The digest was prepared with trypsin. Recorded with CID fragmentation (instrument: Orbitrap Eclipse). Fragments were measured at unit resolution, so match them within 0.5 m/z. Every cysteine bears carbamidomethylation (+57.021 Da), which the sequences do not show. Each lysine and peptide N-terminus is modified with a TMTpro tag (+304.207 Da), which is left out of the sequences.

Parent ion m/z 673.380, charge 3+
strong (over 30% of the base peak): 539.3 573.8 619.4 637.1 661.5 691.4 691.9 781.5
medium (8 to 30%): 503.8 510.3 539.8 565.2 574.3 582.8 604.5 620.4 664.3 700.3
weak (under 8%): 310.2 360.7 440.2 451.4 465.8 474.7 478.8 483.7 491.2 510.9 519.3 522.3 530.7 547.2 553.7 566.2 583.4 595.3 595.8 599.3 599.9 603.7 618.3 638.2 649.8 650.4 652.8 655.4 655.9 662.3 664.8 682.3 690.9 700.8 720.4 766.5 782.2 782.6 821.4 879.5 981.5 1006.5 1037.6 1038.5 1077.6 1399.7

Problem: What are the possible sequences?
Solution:
1. SFGVALSACTTPAK [98%]

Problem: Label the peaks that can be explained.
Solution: 451.4 [y1 +K] | 522.3 [y2 +A] | 619.4 [y3 +P] | 310.2 [y3++] | 720.4 [y4 +T] | 360.7 [y4++] | 821.4 [y5 +T] | 981.5 [y6 +C] | 491.2 [y6++] | 539.3 [b2 +SF] | 766.5 [b5 +GVA] | 879.5 [b6 +L] | 483.7 [b7++ +S] | 1037.6 [b8 +A] | 519.3 [b8++] | 599.3 [b9++ +C] | 649.8 [b10++ +T] | 1399.7 [b11 +T] | 700.3 [b11++] | 474.7 [b7-H2O++] | 510.3 [b8-H2O++] | 691.4 [b11-H2O++] | 620.4 [y3 iso1] | 1038.5 [b8 iso1]

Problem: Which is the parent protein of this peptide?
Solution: phosphoenolpyruvate--glycerone phosphotransferase (KY5_0811, A0A291Q277), residues 186 to 199.

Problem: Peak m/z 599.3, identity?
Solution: The signal at m/z 599.3 corresponds to b9++, namely the first 9 residues (SFGVALSAC), charge 2+.

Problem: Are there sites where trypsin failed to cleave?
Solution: There are none.

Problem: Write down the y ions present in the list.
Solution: y1, y2, y3, y4, y5 and y6.